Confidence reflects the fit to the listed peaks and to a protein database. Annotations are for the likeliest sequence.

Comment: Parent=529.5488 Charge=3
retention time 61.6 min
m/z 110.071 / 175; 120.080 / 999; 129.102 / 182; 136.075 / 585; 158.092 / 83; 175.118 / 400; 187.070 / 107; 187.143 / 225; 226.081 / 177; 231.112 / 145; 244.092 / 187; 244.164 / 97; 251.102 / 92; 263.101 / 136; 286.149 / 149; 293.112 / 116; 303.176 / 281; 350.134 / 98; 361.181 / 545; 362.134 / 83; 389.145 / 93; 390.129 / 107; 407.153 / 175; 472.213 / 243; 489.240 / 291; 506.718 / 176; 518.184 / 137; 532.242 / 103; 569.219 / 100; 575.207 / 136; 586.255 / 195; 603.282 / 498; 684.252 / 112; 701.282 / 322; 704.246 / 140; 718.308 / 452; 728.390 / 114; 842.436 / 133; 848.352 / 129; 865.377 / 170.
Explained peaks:
120.080  imm. F
136.075  imm. Y
158.092  y1-17
175.118  y1
187.070  int(EG)
226.081  b2-18
244.092  b2
263.101  int(FD)
286.149  y2-18
293.112  int(YE)
350.134  int(YEG)
361.181  y3
389.145  b3-18
390.129  b3-17
407.153  b3
472.213  y4-17
489.240  y4
518.184  b4-18
575.207  b5-18
586.255  y5-17
603.282  y5
701.282  y6-17
704.246  b6-18
718.308  y6
848.352  y7-17
865.377  y7
Leading candidate: QDYEGEFDNQGER (prob. 99%)
PTMs: none
Theoretical neutral mass: 1585.6281 Da
Precursor error: -2.2 ppm
Intensity explained: 77%
Backbone bonds with an ion: 8 of 12
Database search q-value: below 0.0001
Neutral mass: 1585.625 Da
Residues whose order the peaks leave open: Q1-D2, E4-E6, G11-E12

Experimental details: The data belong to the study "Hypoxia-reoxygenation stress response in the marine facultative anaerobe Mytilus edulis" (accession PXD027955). Source species: Mytilus edulis. Experimental condition: material: digestive gland mitochondria; extract: phosphoprotein enrichment; treatment: normoxic control. The proteins had been digested by trypsin. Spectrometer: Q Exactive.